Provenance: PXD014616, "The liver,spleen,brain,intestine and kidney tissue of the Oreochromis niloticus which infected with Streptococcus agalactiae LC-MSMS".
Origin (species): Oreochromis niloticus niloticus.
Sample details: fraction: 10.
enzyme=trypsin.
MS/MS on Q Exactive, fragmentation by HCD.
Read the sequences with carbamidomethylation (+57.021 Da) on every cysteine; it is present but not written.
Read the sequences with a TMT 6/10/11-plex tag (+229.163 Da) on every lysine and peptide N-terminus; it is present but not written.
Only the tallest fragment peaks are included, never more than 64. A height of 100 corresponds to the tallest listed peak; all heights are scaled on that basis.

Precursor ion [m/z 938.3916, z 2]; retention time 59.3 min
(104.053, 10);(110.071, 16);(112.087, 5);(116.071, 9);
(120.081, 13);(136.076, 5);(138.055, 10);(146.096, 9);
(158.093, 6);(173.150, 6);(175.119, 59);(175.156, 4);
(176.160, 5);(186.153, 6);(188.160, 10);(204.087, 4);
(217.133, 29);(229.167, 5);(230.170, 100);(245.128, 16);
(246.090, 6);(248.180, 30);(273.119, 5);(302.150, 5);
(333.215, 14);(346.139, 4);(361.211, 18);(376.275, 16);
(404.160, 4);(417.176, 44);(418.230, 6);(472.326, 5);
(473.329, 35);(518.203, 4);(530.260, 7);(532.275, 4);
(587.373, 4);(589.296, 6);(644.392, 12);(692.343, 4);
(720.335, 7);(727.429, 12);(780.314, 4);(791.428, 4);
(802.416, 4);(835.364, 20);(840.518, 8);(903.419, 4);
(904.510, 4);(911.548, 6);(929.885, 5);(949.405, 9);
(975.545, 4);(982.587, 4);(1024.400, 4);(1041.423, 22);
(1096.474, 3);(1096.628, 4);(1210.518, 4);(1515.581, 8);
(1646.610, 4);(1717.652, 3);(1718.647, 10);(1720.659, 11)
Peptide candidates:
* MGGGGMDNFGGMNMDR - 0.99
Elemental formula: C71[13C]4H119N22[15N]O25S4
Calculated monoisotopic mass: 1874.7735 Da
Share of listed intensity explained: 48%
Bond coverage: 10 of 15
Source protein: Heterogeneous nuclear ribonucleoprotein M (HNRNPM, I3J012)
Protein positions: 347-362
Protein's organism: Oreochromis niloticus
Order not fixed by the main ion series: M12-D15
Matched peaks:
(104.053, 10) "Imm-M";(110.071, 16) "none";(112.087, 5) "Imm-R-17";(116.071, 9) "none";
(120.081, 13) "Imm-F";(136.076, 5) "none";(138.055, 10) "none";(146.096, 9) "none";
(158.093, 6) "y1-17";(173.150, 6) "none";(175.119, 59) "y1";(175.156, 4) "none";
(176.160, 5) "none";(186.153, 6) "none";(188.160, 10) "none";(204.087, 4) "none";
(217.133, 29) "none";(229.167, 5) "none";(230.170, 100) "tag ion";(245.128, 16) "none";
(246.090, 6) "int. GGM";(248.180, 30) "none";(273.119, 5) "y2-17";(302.150, 5) "none";
(333.215, 14) "a1";(346.139, 4) "none";(361.211, 18) "b1";(376.275, 16) "none";
(404.160, 4) "y3-17";(417.176, 44) "none";(418.230, 6) "b2";(472.326, 5) "none";
(473.329, 35) "none";(518.203, 4) "y4-17";(530.260, 7) "none";(532.275, 4) "b4";
(587.373, 4) "none";(589.296, 6) "b5";(644.392, 12) "none";(692.343, 4) "a6";
(720.335, 7) "b6";(727.429, 12) "none";(780.314, 4) "y7";(791.428, 4) "none";
(802.416, 4) "none";(835.364, 20) "b7";(840.518, 8) "none";(903.419, 4) "none";
(904.510, 4) "none";(911.548, 6) "none";(929.885, 5) "precursor-17^2";(949.405, 9) "b8";
(975.545, 4) "none";(982.587, 4) "none";(1024.400, 4) "y9-17";(1041.423, 22) "y9";
(1096.474, 3) "b9";(1096.628, 4) "none";(1210.518, 4) "b11";(1515.581, 8) "y15";
(1646.610, 4) "none";(1717.652, 3) "none";(1718.647, 10) "none";(1720.659, 11) "none"